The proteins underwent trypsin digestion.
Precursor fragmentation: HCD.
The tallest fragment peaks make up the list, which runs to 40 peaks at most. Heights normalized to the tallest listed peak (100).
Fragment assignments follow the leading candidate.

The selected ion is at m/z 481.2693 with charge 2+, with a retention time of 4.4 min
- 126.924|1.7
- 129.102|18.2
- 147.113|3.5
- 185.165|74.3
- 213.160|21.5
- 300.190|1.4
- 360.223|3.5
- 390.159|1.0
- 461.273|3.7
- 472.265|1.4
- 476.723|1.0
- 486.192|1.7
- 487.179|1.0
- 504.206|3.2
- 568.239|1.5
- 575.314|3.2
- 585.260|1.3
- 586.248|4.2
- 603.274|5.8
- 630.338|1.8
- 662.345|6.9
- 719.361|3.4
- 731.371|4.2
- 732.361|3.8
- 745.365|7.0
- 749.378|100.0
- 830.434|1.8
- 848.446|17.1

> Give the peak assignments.
147.113 = y1 +K; 360.223 = y3 +NV; 461.273 = y4 +T; 575.314 = y5 +N; 662.345 = y6 +S; 749.378 = y7 +S; 848.446 = y8 +V; 213.160 = b2 +IV; 300.190 = b3 +S; 129.102 = y1-H2O; 731.371 = y7-H2O; 830.434 = y8-H2O; 185.165 = a2; 472.265 = p-H2O++; 390.159 = internal-SSNT

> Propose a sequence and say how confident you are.
IVSSNTNVK
Confidence in the match: very high
Next best: none close